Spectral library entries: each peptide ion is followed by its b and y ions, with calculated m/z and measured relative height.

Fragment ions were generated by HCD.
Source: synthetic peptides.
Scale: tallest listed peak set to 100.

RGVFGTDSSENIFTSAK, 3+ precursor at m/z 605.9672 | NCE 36
147.113;25 y1
218.150;20 y2
305.182;46 y3
313.198;33 b3
406.230;51 y4
460.267;38 b4
517.288;41 b5
553.298;90 y5
618.336;26 b6
632.302;7 b12++
666.382;24 y6
733.363;100 b7
780.425;40 y7
820.395;20 b8
907.427;17 b9
909.468;19 y8
996.500;12 y9
1036.469;21 b10
1083.532;3 y10
1150.512;30 b11
1198.559;3 y11

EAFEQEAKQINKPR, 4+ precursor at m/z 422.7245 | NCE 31
136.589;4 y2++
175.119;49 y1
200.637;4 y3++
201.087;11 b2
257.658;10 y4++
272.172;100 y2
314.200;11 y5++
318.866;14 y8+++
361.880;4 y9+++
378.230;11 y6++
400.267;35 y3
404.567;13 y10+++
447.581;22 y11+++
477.796;70 y8++
496.604;40 y12+++
514.310;83 y4
542.317;72 y9++
606.346;49 y10++
627.394;35 y5
670.868;41 y11++
755.452;33 y6
883.547;7 y7

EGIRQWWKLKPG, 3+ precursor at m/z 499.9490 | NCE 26
173.092;100 y2
187.071;2 b2
271.687;11 y5++
301.187;12 y3
364.726;17 y6++
385.701;5 b6++
414.271;28 y4
457.766;9 y7++
478.741;5 b7++
521.795;6 y8++
542.366;71 y5
542.788;8 b8++
584.315;14 b5
599.330;31 b9++
599.846;27 y9++
656.388;11 y10++
663.378;52 b10++
684.899;25 y11++
728.445;23 y6
770.394;34 b6
914.525;2 y7
956.474;31 b7
1084.569;9 b8
1197.653;5 b9
1198.684;2 y9

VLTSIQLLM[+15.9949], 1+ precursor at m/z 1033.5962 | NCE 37
166.053;72 y1
213.160;100 b2
279.137;62 y2
314.207;29 b3
392.221;7 y3
401.239;22 b4
514.324;11 b5
642.382;7 b6
755.466;3 b7

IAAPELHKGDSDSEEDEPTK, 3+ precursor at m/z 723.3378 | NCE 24
147.113;2 y1
185.128;54 b2
256.166;27 b3
345.213;9 y3
467.704;1 y8++
474.256;9 y4
482.261;1 b5
516.777;4 b10++
589.283;2 y5
595.345;1 b6
617.807;6 b12++
718.325;8 y6
718.805;5 y13++
725.844;2 b14++
732.404;1 b7
787.334;9 y14++
790.365;1 b15++
843.876;7 y15++
847.368;3 y7
847.879;8 b16++
908.398;6 y16++
912.400;3 b17++
934.400;7 y8
956.924;100 y17++
992.443;46 y18++
1027.961;31 y19++
1049.427;1 y9
1136.459;3 y10
1251.486;1 y11
1308.507;3 y12
1436.602;2 y13